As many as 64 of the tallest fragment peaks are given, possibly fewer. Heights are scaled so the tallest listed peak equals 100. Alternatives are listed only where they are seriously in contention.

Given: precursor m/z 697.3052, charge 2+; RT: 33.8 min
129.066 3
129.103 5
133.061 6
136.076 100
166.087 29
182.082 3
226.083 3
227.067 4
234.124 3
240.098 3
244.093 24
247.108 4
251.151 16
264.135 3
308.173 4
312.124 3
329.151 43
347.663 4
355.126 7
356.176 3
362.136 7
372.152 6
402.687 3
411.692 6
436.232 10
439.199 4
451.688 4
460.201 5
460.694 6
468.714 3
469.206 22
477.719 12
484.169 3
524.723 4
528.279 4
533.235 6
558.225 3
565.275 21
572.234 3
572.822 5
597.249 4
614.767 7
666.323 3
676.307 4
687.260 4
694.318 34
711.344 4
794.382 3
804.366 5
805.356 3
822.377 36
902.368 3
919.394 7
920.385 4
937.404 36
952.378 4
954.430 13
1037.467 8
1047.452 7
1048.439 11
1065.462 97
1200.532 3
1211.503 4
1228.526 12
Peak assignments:
m/z 166.09: y1 +F
m/z 329.15: y2 +Y
m/z 572.23: y4 +DQ
m/z 251.15: b2 +LH
m/z 308.17: b3 +G
m/z 436.23: b4 +Q
m/z 565.28: b5 +E
m/z 694.32: b6 +E
m/z 347.66: b6^2
m/z 822.38: b7 +Q
m/z 411.69: b7^2
m/z 937.40: b8 +D
m/z 469.21: b8^2
m/z 1065.46: b9 +Q
m/z 533.24: b9^2
m/z 1228.53: b10 +Y
m/z 614.77: b10^2
m/z 439.20: y3-18
m/z 676.31: b6-18
m/z 804.37: b7-18
m/z 805.36: b7-17
m/z 402.69: b7-18^2
m/z 919.39: b8-18
m/z 920.39: b8-17
m/z 460.20: b8-18^2
m/z 460.69: b8-17^2
m/z 1047.45: b9-18
m/z 1048.44: b9-17
m/z 524.72: b9-17^2
m/z 1211.50: b10-17
m/z 666.32: a6
m/z 794.38: a7
m/z 1037.47: a9
m/z 1200.53: a10
m/z 244.09: internal-QD
m/z 372.15: internal-QDQ
m/z 136.08: imm(Y)
Top hit: LHGQEEQDQYF
ID confidence: 99%
Formula: C61H84N16O22 | Intensity explained: 83% | Bond coverage: 9 of 10 | From protein: Beta-1,4-glucuronyltransferase 1 (B4GAT1, O43505) | Measured neutral mass: 1392.596 Da | Specificity: one end was not made by the enzyme

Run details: Derived from Homo sapiens. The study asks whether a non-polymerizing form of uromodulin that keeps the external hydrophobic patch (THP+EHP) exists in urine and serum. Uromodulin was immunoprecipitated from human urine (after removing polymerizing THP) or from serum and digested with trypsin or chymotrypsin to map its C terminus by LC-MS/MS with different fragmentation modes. Sample details: method: Orbitrap Fusion Lumos, chymotrypsin digest, EThcD. Proteolytic enzyme: chymotrypsin. For these spectra the fragmentation method was HCD.